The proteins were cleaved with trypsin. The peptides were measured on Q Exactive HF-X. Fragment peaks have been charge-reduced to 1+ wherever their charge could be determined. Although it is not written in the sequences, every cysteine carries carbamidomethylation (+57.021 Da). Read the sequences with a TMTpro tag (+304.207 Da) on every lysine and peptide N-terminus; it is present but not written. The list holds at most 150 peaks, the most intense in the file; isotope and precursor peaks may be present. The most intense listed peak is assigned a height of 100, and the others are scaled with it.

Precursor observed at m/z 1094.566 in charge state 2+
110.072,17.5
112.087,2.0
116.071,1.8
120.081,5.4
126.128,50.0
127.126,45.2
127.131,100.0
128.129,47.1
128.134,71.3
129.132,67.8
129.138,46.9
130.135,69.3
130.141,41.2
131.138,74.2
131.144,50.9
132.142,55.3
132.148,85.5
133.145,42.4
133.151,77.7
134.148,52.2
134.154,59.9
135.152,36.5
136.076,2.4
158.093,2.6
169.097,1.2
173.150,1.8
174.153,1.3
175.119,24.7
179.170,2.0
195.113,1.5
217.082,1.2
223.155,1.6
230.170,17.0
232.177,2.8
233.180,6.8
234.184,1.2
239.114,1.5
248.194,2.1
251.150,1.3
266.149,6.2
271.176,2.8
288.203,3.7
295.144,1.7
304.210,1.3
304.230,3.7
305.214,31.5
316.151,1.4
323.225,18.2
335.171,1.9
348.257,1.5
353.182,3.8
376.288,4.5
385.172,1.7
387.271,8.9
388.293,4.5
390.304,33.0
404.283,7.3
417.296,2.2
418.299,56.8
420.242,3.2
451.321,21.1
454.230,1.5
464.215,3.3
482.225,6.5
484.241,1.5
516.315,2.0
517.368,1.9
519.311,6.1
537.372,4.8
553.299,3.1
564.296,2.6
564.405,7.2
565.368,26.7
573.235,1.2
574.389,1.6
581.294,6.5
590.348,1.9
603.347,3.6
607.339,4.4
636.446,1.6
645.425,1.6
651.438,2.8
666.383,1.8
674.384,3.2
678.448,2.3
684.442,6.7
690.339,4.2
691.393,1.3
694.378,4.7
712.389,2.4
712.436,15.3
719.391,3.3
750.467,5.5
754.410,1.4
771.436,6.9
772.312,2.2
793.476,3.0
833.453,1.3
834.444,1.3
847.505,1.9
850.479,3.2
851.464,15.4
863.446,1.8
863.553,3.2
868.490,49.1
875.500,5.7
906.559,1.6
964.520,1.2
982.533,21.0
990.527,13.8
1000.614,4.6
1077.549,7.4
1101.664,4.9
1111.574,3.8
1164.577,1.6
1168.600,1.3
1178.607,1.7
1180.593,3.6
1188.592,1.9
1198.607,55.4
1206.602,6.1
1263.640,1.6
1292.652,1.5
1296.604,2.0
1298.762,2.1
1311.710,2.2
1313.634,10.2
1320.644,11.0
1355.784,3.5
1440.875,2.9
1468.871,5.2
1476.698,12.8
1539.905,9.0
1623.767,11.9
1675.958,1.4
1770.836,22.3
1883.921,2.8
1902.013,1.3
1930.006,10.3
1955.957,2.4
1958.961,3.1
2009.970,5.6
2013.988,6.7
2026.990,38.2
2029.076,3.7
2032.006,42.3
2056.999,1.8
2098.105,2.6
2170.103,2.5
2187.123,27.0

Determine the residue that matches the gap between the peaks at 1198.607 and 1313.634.
That is a gap of 115.027, so it matches aspartate (D) (residue mass 115.027).

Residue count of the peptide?
A total of 16 residues.

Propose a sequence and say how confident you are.
IFFYDSENPPASEVLR - 0.99

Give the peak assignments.
112.087 immonium R-17 | 120.081 immonium F | 126.128 reporter ion | 127.126 reporter ion | 127.131 reporter ion | 128.129 reporter ion | 128.134 reporter ion | 129.132 reporter ion | 129.138 reporter ion | 130.135 reporter ion | 130.141 reporter ion | 131.138 reporter ion | 131.144 reporter ion | 132.142 reporter ion | 132.148 reporter ion | 133.145 reporter ion | 133.151 reporter ion | 134.148 reporter ion | 134.154 reporter ion | 135.152 reporter ion | 136.076 immonium Y | 158.093 y(1)-17 | 169.097 int(PA) | 175.119 y(1) | 195.113 int(PP) | 217.082 int(SE) | 266.149 int(PPA) | 271.176 y(2)-17 | 288.203 y(2) | 295.144 int(FF) | 305.214 whole tag | 316.151 int(SEV) | 353.182 int(PPAS) | 385.172 int(PASE) | 387.271 y(3) | 390.304 a(1) | 418.299 b(1) | 482.225 int(PPASE) | 484.241 int(PASEV) | 516.315 y(4) | 537.372 a(2) | 565.368 b(2) | 573.235 int(FFYD) | 581.294 int(PPASEV) | 603.347 y(5) | 674.384 y(6) | 684.442 a(3) | 712.436 b(3) | 754.410 y(7)-17 | 771.436 y(7) | 847.505 a(4) | 850.479 y(8)-18 | 851.464 y(8)-17 | 868.490 y(8) | 875.500 b(4) | 964.520 y(9)-18 | 982.533 y(9) | 990.527 b(5) | 1077.549 b(6) | 1111.574 y(10) | 1178.607 a(7) | 1180.593 y(11)-18 | 1188.592 b(7)-18 | 1198.607 y(11) | 1206.602 b(7) | 1292.652 a(8) | 1296.604 y(12)-17 | 1313.634 y(12) | 1320.644 b(8) | 1476.698 y(13) | 1623.767 y(14) | 1770.836 y(15) | 1883.921 b(14)-17

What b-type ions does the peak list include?
b1, b2, b3, b4, b5, b6, b7 and b8.

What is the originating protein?
Serum paraoxonase/arylesterase 1 (PON1, P27169), residues 291 to 306.

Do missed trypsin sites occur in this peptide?
None.